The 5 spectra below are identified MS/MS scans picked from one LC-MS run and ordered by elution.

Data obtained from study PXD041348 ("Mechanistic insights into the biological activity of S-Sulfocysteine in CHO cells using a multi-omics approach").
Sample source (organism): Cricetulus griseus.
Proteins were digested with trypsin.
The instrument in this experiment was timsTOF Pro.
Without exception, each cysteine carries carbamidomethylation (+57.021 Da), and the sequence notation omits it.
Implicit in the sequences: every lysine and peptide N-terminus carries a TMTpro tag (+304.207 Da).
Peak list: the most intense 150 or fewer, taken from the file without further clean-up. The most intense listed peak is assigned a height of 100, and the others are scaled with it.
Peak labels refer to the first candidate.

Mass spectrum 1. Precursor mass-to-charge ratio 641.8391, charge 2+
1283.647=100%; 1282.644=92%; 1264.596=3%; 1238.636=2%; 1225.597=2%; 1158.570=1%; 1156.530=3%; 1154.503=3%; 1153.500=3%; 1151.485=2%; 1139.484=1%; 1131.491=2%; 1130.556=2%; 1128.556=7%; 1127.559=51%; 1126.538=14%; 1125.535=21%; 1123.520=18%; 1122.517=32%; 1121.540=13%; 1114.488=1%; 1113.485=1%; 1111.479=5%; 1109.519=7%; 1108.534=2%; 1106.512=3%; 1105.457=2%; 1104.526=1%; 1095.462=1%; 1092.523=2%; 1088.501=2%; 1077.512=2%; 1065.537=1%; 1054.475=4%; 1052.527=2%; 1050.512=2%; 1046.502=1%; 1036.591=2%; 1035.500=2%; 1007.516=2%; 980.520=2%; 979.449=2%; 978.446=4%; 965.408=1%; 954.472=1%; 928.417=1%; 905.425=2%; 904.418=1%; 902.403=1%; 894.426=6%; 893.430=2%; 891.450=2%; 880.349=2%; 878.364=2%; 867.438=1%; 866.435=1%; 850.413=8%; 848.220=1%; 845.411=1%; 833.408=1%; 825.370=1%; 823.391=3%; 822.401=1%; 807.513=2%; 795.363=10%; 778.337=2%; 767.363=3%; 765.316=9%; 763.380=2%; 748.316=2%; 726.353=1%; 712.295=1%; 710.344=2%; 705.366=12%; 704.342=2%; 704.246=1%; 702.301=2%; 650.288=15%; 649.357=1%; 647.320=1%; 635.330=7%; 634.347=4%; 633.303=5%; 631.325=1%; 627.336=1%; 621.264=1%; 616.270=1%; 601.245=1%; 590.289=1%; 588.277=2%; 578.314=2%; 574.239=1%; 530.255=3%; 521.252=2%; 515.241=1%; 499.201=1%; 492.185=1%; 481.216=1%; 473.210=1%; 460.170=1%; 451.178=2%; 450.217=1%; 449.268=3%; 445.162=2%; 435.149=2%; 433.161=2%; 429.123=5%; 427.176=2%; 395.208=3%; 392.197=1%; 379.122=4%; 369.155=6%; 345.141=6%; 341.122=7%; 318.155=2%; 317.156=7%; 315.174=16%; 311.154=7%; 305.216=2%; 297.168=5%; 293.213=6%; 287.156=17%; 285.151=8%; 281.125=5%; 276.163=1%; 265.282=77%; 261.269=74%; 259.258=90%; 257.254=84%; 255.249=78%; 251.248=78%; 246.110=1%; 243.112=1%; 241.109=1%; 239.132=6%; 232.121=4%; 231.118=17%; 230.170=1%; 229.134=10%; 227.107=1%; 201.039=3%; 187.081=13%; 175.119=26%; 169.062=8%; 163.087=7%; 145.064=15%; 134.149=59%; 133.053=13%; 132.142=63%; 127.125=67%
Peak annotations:
175.119	y1
276.163	y2
705.366	y6
891.450	y8
449.268	b2
578.314	b3
635.330	b4
795.363	b5
894.426	b6
1007.516	b7
631.325	y5-NH3
767.363	a5
866.435	a6
305.216	cleaved tag
127.125	tag reporter
132.142	tag reporter
134.149	tag reporter
867.438	a6 M+1
Interpretation: SGEGCVITR, highly likely, 90%
Backbone bonds with an ion: 8 of 8; Organism: Cricetulus griseus
Likely interfering peptide: VDDESMQR, charge 2, m/z 642.31; its peaks: y4 521.252, y5 650.288, b4 763.380, y6 765.316, b5 850.413, y7 880.349

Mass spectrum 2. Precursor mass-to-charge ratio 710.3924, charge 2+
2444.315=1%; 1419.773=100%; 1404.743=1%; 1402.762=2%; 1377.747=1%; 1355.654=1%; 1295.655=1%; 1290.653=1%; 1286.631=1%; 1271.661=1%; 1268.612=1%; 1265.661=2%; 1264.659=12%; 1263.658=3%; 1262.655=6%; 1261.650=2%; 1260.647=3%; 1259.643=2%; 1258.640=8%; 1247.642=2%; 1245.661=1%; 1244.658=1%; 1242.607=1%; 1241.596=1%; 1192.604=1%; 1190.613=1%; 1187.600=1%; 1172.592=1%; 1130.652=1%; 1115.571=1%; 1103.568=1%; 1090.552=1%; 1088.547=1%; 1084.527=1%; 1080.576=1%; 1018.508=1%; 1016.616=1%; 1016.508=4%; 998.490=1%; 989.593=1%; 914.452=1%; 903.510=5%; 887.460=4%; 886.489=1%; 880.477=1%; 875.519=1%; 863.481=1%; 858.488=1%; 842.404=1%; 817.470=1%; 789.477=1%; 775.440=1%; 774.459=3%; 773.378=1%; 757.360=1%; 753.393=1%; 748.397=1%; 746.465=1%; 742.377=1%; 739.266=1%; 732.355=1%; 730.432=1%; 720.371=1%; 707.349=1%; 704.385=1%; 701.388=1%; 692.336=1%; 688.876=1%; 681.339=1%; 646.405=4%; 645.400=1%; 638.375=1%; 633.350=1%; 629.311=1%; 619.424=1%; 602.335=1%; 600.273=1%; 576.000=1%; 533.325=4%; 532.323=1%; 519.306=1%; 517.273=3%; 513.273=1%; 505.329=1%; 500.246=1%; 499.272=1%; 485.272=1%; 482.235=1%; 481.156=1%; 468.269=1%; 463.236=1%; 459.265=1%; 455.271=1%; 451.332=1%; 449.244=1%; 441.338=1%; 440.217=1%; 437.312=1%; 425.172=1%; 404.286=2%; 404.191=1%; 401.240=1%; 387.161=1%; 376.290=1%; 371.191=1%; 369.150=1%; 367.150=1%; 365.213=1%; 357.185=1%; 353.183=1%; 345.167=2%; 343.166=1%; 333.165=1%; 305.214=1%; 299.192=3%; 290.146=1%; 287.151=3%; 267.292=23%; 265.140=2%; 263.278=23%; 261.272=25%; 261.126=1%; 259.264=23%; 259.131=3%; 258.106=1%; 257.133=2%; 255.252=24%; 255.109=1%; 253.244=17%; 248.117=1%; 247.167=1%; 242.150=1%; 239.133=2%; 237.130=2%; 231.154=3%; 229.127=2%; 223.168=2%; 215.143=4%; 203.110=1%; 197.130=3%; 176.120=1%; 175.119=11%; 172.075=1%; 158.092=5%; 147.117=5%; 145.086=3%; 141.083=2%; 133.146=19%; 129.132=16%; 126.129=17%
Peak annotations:
175.119	y1
290.146	y2
404.191	y3
517.273	y4
887.460	y7
1016.508	y8
404.286	b1
533.325	b2
646.405	b3
774.459	b4
903.510	b5
1130.652	b7
158.092	y1-NH3
387.161	y3-NH3
500.246	y4-NH3
998.490	y8-H2O
886.489	b5-NH3
376.290	a1
505.329	a2
875.519	a5
701.388	prec-H2O²⁺
1419.773	prec
305.214	cleaved tag
126.129	tag reporter
129.132	tag reporter
133.146	tag reporter
176.120	y1 M+1
Interpretation: VELQELNDR, highly likely, 90%
Backbone bonds with an ion: 8 of 8

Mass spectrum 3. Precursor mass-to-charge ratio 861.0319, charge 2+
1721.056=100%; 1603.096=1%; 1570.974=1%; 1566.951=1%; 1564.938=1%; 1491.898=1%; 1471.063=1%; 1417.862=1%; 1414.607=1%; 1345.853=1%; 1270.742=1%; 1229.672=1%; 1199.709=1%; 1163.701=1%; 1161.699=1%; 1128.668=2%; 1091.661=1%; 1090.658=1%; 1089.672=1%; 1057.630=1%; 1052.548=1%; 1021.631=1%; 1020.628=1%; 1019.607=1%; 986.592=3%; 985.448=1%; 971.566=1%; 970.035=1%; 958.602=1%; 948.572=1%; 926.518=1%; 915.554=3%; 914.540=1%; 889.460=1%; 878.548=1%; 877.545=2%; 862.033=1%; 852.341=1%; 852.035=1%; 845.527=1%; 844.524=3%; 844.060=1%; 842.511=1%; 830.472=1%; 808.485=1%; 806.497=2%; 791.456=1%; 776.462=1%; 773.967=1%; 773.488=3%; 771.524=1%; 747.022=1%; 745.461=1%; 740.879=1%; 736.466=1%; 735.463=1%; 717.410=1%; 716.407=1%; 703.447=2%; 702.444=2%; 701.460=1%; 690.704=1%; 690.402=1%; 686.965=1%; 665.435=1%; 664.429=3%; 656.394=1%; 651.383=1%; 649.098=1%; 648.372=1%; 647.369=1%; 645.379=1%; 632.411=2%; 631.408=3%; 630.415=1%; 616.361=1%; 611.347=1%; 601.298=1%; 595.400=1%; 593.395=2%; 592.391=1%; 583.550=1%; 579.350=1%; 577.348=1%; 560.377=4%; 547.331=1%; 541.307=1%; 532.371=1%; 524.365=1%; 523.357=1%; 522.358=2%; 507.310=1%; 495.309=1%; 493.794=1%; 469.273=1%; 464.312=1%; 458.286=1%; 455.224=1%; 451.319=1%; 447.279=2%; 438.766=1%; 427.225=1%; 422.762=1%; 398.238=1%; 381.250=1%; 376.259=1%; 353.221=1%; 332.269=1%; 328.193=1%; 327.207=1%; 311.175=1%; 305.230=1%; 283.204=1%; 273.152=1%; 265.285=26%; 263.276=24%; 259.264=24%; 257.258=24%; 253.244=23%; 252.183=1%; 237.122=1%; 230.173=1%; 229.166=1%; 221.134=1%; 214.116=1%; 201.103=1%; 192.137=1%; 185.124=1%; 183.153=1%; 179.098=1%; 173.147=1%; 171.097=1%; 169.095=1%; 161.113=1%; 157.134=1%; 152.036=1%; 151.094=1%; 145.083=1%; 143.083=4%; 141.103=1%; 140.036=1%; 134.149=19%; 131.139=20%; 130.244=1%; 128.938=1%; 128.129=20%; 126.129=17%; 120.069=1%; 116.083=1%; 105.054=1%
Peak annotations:
451.319	y1
522.358	y2
593.395	y3
664.429	y4
735.463	y5
806.497	y6
877.545	y7
948.572	y8
1019.607	y9
1090.658	y10
1161.699	y11
560.377	b3
631.408	b4
702.444	b5
773.488	b6
844.524	b7
915.554	b8
986.592	b9
1057.630	b10
1128.668	b11
1199.709	b12
1270.742	b13
532.371	a3
958.602	a9
852.035	prec-H2O²⁺
1721.056	prec
126.129	tag reporter
128.129	tag reporter
131.139	tag reporter
134.149	tag reporter
523.357	y2 M+1
524.365	y2 M+2
632.411	b4 M+1
665.435	y4 M+1
703.447	b5 M+1
736.466	y5 M+1
845.527	b7 M+1
878.548	y7 M+1
1091.661	y10 M+1
Interpretation: AAIAAAAAAAAAAK, highly likely, 90%
Backbone bonds with an ion: 11 of 13

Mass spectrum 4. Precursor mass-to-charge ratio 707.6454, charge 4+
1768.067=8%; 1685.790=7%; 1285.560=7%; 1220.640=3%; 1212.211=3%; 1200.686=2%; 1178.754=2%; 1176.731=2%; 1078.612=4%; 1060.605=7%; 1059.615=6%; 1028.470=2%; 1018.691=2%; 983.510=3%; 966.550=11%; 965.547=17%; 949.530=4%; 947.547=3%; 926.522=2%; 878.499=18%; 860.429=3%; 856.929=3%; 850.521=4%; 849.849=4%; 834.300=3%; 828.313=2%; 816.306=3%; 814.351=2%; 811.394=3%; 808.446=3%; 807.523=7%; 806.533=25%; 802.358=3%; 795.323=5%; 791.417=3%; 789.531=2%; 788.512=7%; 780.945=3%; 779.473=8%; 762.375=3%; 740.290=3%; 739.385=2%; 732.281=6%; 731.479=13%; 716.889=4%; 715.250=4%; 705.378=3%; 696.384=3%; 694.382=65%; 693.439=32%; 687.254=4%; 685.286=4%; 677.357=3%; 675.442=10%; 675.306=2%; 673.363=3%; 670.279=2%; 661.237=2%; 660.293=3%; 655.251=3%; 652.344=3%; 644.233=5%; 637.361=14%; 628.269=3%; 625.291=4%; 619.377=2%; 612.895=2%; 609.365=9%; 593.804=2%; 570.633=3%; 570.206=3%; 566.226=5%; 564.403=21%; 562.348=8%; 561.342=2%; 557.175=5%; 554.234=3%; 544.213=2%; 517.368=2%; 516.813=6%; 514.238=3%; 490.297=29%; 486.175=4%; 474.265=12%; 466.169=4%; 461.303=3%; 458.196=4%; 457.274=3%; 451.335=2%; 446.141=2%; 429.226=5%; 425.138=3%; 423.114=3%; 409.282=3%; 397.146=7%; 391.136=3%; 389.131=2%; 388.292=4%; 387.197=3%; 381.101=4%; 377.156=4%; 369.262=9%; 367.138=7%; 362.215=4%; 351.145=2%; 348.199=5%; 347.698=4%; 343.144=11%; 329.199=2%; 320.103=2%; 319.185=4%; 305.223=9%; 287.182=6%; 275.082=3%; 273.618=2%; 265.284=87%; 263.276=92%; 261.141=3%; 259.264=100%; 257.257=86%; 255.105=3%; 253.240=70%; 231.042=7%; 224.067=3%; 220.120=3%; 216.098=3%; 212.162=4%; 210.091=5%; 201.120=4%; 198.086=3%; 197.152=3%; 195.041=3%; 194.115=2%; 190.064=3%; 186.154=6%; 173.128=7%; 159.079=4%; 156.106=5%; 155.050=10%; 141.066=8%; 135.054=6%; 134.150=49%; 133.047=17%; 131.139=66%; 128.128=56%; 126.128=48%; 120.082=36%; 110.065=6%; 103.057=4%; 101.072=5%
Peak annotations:
564.403	y2
693.439	y3
806.533	y4
1018.691	y6
1176.731	y8
490.297	b2
637.361	b3
694.382	b4
878.499	b6
965.547	b7
1078.612	b8
675.442	y3-H2O
788.512	y4-H2O
677.357	b4-NH3
1060.605	b8-H2O
1220.640	b9-H2O
609.365	a3
198.086	internal GAS-H2O
216.098	internal GAS
101.072	immonium Q
120.082	immonium F
126.128	tag reporter
128.128	tag reporter
131.139	tag reporter
134.150	tag reporter
966.550	b7 M+1
Interpretation: GQFGLASICNGGGGASAVLIEKL, highly likely, 90%
Backbone bonds with an ion: 11 of 22

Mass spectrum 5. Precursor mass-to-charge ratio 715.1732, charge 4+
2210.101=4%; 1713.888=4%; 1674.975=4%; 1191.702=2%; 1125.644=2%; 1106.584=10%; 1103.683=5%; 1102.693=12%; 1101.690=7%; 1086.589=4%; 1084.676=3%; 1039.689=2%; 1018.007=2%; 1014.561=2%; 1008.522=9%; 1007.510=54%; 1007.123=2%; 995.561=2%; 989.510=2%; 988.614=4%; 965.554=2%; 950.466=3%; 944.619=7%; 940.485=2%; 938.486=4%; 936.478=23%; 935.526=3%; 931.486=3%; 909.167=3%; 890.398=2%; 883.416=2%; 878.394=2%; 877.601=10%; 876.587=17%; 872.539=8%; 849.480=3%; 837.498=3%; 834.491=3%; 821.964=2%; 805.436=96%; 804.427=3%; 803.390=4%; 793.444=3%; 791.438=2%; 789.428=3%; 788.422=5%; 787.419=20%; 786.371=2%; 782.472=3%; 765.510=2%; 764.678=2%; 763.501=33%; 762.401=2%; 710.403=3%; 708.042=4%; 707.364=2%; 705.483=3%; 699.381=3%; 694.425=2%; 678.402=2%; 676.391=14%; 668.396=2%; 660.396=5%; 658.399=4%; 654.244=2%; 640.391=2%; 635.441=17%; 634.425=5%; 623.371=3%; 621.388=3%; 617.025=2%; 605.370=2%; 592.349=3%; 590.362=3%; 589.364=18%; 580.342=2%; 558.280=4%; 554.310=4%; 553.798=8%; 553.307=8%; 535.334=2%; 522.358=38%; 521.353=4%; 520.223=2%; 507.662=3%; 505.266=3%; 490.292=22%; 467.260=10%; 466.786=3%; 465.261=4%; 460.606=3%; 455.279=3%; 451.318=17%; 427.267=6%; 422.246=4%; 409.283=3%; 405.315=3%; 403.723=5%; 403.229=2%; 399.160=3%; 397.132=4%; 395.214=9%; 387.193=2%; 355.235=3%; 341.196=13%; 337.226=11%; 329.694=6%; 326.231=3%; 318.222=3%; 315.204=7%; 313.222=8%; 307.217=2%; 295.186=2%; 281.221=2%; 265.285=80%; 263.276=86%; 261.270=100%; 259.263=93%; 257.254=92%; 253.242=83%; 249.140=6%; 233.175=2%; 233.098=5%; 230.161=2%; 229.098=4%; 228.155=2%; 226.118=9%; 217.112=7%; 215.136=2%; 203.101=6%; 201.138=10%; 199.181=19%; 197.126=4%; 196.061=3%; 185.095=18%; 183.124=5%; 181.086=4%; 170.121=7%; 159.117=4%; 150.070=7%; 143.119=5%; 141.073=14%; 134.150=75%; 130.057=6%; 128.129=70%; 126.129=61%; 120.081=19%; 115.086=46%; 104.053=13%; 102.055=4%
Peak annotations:
451.318	y1
522.358	y2
635.441	y3
318.222	y3²⁺
763.501	y5
876.587	y6
1101.690	y8
490.292	b2
589.364	b3
676.391	b4
805.436	b5
936.478	b6
1007.510	b7
1106.584	b8
1084.676	y8-NH3
787.419	b5-H2O
989.510	b7-H2O
355.235	internal IGAL
467.260	internal PQIGA
580.342	internal PQIGAL
592.349	internal PVPQIG
102.055	immonium E
104.053	immonium M
126.129	tag reporter
128.129	tag reporter
134.150	tag reporter
590.362	b3 M+1
788.422	b5-H2O M+1
789.428	b5-H2O M+2
1008.522	b7 M+1
Interpretation: GQVSEMAVLLIDPVPQIGALAK, almost certain, 99%
Backbone bonds with an ion: 13 of 21; Organism: Cricetulus griseus